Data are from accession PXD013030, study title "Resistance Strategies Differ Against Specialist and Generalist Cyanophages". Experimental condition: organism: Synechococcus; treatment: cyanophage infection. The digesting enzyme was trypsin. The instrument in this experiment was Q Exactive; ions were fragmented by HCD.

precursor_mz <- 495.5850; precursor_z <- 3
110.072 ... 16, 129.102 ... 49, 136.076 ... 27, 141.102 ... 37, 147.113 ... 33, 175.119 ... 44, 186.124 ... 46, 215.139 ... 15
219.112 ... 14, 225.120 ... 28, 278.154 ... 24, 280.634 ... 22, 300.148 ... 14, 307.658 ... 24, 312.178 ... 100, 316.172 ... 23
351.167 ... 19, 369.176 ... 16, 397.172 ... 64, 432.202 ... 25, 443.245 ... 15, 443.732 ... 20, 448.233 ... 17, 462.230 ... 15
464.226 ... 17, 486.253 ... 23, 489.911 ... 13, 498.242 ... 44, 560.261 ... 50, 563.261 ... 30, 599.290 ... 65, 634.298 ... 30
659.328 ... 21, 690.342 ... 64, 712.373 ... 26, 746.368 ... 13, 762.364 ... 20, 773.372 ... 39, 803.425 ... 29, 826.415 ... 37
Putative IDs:
#1 RQM[+15.9949]QVNLTADHR	99%
Precursor mass error: +1.2 ppm
Bond coverage: 8 of 11
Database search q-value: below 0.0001
Observed mass: 1483.733 Da
Ion assignments: 175.12 = y1 +R, 312.18 = y2 +H, 498.24 = y4 +AD, 599.29 = y5 +T, 300.15 = y5++, 712.37 = y6 +L, 826.42 = y7 +N, 432.20 = b3 +RQM[+15.9949], 560.26 = b4 +Q, 280.63 = b4++, 659.33 = b5 +V, 773.37 = b6 +N, 443.73 = b7++ +L, 489.91 = parent-NH3+++, 215.14 = LT internal, 110.07 = H immonium